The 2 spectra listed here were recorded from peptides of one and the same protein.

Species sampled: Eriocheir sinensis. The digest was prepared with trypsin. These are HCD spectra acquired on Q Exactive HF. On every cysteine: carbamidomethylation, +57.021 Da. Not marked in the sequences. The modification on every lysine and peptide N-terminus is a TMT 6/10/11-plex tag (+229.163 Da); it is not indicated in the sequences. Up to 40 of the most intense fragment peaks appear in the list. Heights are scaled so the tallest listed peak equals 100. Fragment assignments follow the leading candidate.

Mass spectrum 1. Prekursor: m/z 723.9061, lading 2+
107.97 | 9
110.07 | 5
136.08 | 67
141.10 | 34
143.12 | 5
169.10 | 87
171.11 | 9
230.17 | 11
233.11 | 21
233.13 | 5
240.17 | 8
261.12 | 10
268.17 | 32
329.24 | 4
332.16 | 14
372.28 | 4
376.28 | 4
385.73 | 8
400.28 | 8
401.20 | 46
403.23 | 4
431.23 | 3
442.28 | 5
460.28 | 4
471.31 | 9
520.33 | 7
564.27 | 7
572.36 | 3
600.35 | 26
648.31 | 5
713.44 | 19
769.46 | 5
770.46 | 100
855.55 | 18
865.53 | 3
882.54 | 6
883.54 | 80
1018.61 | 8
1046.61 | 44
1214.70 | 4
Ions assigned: y2 +VD 233.11 | y4 +PA 401.20 | y5 +Y 564.27 | b2 +GI 400.28 | b3 +A 471.31 | b4 +E 600.35 | b5 +L 713.44 | b6 +G 770.46 | b7 +I 883.54 | b8 +Y 1046.61 | b10 +PA 1214.70 | b7-H2O 865.53 | a2 372.28 | a4 572.36 | a7 855.55 | a8 1018.61 | internal PA-CO 141.10 | internal LG-CO 143.12 | internal PA 169.10 | internal LG 171.11 | internal YP-CO 233.13 | internal YP 261.12 | internal PAV 268.17 | internal YPA 332.16 | internal GIYP 431.23 | immonium Y 136.08 | intact tag 230.17
Ranking:
1. GIAELGIYPAVD (confidence 99%)

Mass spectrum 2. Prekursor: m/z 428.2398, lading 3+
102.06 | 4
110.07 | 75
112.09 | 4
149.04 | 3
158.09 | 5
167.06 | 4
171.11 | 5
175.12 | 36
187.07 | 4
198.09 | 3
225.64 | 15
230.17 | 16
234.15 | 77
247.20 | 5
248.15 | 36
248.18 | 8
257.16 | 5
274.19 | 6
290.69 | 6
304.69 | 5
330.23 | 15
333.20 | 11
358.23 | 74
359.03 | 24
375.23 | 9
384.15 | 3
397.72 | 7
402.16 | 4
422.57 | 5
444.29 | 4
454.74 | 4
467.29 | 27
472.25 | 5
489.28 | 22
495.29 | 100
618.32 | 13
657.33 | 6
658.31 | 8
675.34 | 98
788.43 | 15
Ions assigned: y1 +R 175.12 | y2 +V 274.19 | y3 +T 375.23 | y4 +N 489.28 | y5 +E 618.32 | y6 +G 675.34 | y7 +L 788.43 | b1 +Q 358.23 | b2 +H 495.29 | b2 2+ 248.15 | b3 2+ +L 304.69 | b4 2+ +G 333.20 | b5 2+ +E 397.72 | b6 2+ +N 454.74 | y1-NH3 158.09 | y2-NH3 257.16 | y4-NH3 472.25 | y6-H2O 657.33 | y6-NH3 658.31 | a1 330.23 | a2 467.29 | prec-NH3 3+ 422.57 | internal LG 171.11 | internal GE 187.07 | internal GENT 402.16 | immonium E 102.06 | immonium H 110.07 | immonium R-NH3 112.09 | intact tag 230.17
Ranking:
1. QHLGENTVR (confidence 99%)

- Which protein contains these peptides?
  ATP synthase subunit beta (ATPase, A0AAF0Z413).

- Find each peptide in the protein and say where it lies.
  QHLGENTVR (98-106), GIAELGIYPAVD (385-396).

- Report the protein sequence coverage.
  Covered residues: 21/525 (4%).